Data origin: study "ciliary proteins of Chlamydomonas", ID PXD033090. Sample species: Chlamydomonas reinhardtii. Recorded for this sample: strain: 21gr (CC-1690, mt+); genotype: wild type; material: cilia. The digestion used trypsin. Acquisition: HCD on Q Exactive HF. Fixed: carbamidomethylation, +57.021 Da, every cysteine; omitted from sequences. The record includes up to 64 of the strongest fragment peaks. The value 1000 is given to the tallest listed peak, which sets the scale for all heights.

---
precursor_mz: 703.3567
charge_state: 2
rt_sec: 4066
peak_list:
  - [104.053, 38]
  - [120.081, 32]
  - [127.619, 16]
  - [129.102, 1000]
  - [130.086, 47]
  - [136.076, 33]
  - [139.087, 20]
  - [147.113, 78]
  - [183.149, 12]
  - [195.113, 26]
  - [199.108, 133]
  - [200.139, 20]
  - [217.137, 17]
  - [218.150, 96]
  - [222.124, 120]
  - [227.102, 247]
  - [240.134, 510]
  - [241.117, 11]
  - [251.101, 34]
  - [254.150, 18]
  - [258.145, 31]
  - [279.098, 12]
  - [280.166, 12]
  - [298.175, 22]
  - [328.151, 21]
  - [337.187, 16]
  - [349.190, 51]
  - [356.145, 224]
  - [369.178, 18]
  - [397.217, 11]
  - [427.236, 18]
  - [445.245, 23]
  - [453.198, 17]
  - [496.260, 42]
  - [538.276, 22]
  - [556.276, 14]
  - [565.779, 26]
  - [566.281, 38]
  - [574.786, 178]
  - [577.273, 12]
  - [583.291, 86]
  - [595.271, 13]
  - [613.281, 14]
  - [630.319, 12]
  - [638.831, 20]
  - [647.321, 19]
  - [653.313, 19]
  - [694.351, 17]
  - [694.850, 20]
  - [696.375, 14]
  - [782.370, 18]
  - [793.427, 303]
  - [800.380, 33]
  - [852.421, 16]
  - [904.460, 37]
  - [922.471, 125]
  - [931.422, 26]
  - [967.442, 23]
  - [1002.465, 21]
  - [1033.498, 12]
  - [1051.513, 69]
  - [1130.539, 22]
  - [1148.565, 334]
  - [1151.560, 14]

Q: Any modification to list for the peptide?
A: No.

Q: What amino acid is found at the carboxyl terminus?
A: K, that is, lysine.

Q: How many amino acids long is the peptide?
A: Length: 12 residues.

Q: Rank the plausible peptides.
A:
1) EKPEEPLSFMAK 0.99

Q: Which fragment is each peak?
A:
147.11	y1
218.15	y2
349.19	y3
496.26	y4
583.29	y5
696.38	y6
793.43	y7
397.22	y7^2
922.47	y8
1051.51	y9
1148.57	y10
574.79	y10^2
638.83	y11^2
258.15	b2
613.28	b5
129.10	y1-H2O
130.09	y1-NH3
200.14	y2-H2O
904.46	y8-H2O
1033.50	y9-H2O
565.78	y10-H2O^2
630.32	y11-NH3^2
240.13	b2-H2O
241.12	b2-NH3
337.19	b3-H2O
595.27	b5-H2O
694.35	prec-H2O^2
199.11	internal PE-CO
227.10	internal PE
280.17	internal PLS-H2O
298.18	internal PLS
356.15	internal PEE
445.25	internal PLSF
453.20	internal PEEP
566.28	internal PEEPL
647.32	internal PLSFMA
653.31	internal PEEPLS
104.05	imm. M
120.08	imm. F
694.85	prec-H2O^2 M+1